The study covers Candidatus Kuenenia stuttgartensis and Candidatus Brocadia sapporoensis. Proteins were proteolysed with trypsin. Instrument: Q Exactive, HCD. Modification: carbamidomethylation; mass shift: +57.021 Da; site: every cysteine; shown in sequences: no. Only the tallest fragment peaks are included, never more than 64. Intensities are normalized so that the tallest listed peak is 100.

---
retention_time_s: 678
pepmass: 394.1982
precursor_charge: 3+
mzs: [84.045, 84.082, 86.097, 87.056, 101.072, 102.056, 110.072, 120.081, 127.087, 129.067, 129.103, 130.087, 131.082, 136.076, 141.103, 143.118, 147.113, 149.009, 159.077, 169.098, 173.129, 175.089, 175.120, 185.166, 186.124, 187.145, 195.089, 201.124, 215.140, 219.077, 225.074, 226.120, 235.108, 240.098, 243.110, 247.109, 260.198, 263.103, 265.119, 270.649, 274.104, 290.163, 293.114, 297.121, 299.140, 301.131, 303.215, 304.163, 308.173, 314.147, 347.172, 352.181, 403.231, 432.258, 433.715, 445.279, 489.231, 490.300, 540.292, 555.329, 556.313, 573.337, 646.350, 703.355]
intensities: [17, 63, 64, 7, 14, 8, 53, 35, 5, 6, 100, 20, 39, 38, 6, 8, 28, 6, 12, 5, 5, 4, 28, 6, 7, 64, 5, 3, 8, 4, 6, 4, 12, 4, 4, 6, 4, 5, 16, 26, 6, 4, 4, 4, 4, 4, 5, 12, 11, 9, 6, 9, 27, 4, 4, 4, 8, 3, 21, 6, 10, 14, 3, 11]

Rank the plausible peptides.
GKEYYHVER
Reliability: secure, 99%

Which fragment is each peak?
m/z 84.08: imm(K-NH3)
m/z 110.07: imm(H)
m/z 136.08: imm(Y)
m/z 175.12: y1
m/z 403.23: y3
m/z 270.65: y4++
m/z 540.29: y4
m/z 84.05: imm(E-H2O)
m/z 304.16: y2
m/z 703.36: y5
m/z 352.18: y5++
m/z 489.23: y7-H2O++
m/z 102.06: imm(E)
m/z 186.12: b2
m/z 169.10: b2-NH3
m/z 433.72: y6++

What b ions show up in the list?
b2.

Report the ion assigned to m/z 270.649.
The peak at m/z 270.649 is the ion y4++, which here means the last 4 residues (HVER), charge 2+.

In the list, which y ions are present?
y1, y2, y3, y4, y5 and y6.